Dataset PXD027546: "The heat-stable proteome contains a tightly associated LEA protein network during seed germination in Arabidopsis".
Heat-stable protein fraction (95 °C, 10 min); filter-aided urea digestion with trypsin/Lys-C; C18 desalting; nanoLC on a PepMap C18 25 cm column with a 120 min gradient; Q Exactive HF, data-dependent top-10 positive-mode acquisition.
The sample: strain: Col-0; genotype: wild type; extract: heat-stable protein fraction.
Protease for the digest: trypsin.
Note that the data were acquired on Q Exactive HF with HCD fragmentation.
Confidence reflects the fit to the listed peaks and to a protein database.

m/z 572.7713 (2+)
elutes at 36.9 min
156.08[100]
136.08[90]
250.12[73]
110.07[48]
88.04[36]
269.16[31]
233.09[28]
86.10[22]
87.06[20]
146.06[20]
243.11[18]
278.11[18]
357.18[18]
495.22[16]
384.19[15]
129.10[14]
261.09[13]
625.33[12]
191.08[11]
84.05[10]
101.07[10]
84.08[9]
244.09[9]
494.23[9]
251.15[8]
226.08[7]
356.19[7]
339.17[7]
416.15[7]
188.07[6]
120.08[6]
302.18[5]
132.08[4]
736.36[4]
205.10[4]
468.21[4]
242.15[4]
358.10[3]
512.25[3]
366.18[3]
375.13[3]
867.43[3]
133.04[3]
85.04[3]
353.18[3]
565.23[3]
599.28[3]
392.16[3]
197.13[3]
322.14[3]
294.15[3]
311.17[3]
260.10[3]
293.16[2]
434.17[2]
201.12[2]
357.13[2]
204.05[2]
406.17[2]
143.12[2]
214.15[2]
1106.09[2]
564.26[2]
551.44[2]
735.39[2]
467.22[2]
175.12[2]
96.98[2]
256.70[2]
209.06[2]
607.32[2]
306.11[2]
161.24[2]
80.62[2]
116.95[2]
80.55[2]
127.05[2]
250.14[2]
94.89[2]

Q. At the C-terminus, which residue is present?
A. H = histidine.

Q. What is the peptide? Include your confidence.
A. NYNQLQDLH
Confidence: 0.99

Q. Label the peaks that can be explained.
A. 156.08 = y1 +H, 269.16 = y2 +L, 384.19 = y3 +D, 512.25 = y4 +Q, 625.33 = y5 +L, 867.43 = y7 +NQ, 278.11 = b2 +NY, 392.16 = b3 +N, 251.15 = y2-H2O, 366.18 = y3-H2O, 494.23 = y4-H2O, 495.22 = y4-NH3, 607.32 = y5-H2O, 735.39 = y6-H2O, 736.36 = y6-NH3, 260.10 = b2-H2O, 261.09 = b2-NH3, 375.13 = b3-NH3, 87.06 = a1, 250.12 = a2, 564.26 = prec-NH3++, 214.15 = QL-CO internal, 242.15 = QL internal, 243.11 = NQ internal, 244.09 = QD internal, 356.19 = NQL internal, 357.18 = LQD internal, 406.17 = YNQ internal, 84.05 = immonium Q-NH3, 86.10 = immonium L/I, 88.04 = immonium D, 101.07 = immonium Q, 110.07 = immonium H, 136.08 = immonium Y

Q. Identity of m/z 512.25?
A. m/z: 512.25 | Ion: y4 | Description: the last 4 residues (QDLH), charge 1+

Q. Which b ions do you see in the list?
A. b2 and b3.

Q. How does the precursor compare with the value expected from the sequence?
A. m/z (calc) = 572.7727; error = -2.5 ppm.

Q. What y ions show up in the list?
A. y1, y2, y3, y4, y5 and y7.